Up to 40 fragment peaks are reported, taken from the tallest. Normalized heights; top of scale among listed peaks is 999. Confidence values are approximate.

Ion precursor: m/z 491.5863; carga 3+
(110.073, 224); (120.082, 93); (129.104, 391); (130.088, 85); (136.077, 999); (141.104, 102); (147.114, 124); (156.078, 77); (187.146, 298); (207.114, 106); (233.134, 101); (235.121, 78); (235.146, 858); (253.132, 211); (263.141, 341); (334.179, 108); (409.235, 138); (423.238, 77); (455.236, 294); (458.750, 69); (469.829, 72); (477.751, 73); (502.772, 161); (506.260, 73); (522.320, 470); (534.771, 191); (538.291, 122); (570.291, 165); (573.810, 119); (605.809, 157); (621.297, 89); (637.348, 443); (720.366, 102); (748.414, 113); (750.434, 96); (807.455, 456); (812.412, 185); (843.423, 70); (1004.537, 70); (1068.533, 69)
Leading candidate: VYAAGGM[Oxidation]GLDLRPH
Match confidence: 99%
Mass error: +8.7 ppm | Intensity explained: 71% | Cleavages seen: 12 of 13 | Source protein: Kelch domain-containing protein 8A (KLHDC8A, Q8IYD2) | Stretches of unproven order: V1-Y2
Peak annotations:
m/z 110.073: imm H
m/z 136.077: imm Y
m/z 156.078: y1
m/z 235.121: y2-H2O
m/z 235.146: a2
m/z 253.132: y2
m/z 263.141: b2
m/z 334.179: b3
m/z 409.235: y3
m/z 477.751: y8^2
m/z 502.772: y10-CH4SO^2
m/z 506.260: y9^2
m/z 522.320: y4
m/z 534.771: y10^2
m/z 538.291: y11-CH4SO^2
m/z 570.291: y11^2
m/z 573.810: y12-CH4SO^2
m/z 605.809: y12^2
m/z 637.348: y5
m/z 750.434: y6
m/z 807.455: y7
m/z 1004.537: y10-CH4SO
m/z 1068.533: y10

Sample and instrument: Species sampled: Homo sapiens. Fragment ions were generated by HCD.